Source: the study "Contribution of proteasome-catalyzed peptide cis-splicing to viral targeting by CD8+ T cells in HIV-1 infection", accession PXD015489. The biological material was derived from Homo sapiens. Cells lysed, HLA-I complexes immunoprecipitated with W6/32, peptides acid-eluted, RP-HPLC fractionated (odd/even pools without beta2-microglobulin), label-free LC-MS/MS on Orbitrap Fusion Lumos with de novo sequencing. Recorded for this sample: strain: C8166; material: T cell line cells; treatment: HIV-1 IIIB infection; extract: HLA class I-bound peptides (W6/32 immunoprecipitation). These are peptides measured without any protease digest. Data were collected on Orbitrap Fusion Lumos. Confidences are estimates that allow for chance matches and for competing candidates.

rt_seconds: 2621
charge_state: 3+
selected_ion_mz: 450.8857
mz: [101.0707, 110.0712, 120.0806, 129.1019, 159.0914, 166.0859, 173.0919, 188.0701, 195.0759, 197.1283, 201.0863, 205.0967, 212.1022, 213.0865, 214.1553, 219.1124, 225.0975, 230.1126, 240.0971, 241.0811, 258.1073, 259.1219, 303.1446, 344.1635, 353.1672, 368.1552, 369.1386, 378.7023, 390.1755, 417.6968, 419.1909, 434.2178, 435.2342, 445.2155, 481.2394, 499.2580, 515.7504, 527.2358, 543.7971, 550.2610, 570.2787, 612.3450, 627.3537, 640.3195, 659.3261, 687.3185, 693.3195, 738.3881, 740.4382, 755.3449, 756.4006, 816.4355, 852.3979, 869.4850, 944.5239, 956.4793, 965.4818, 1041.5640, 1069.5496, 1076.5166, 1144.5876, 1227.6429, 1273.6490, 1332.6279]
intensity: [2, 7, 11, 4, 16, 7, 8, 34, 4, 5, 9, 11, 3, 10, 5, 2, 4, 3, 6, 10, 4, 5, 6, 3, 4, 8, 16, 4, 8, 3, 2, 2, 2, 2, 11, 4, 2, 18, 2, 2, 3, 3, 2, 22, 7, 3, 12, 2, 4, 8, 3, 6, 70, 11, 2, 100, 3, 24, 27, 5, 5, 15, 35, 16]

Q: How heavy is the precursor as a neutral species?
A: 1349.635 Da = 3 × (m/z − 1.00728).

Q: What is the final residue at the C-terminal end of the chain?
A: That is phenylalanine (F).

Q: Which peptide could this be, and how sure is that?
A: QEQLPDLHSHF 0.99

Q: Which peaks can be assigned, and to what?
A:
a1	101.0707
imm H	110.0712
imm F	120.0806
y1	166.0859
a2	230.1126
b2-H2O	240.0971
b2-NH3	241.0811
b2	258.1073
y2	303.1446
b3-H2O	368.1552
b3-NH3	369.1386
y3	390.1755
y7-H2O++	417.6968
b8++	481.2394
b9-H2O++	515.7504
y4	527.2358
int PDLHS	550.2610
y5	640.3195
int PDLHSH	687.3185
b6-H2O	693.3195
y6	755.3449
y7	852.3979
y8	965.4818
y9-NH3	1076.5166

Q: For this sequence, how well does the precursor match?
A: Referenced to the computed m/z of 450.8861, the error is -0.8 ppm.

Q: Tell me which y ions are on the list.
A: y1, y2, y3, y4, y5, y6, y7 and y8.

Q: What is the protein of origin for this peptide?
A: Rab GTPase-activating protein 1-like (RABGAP1L, Q5R372), residues 675 to 685.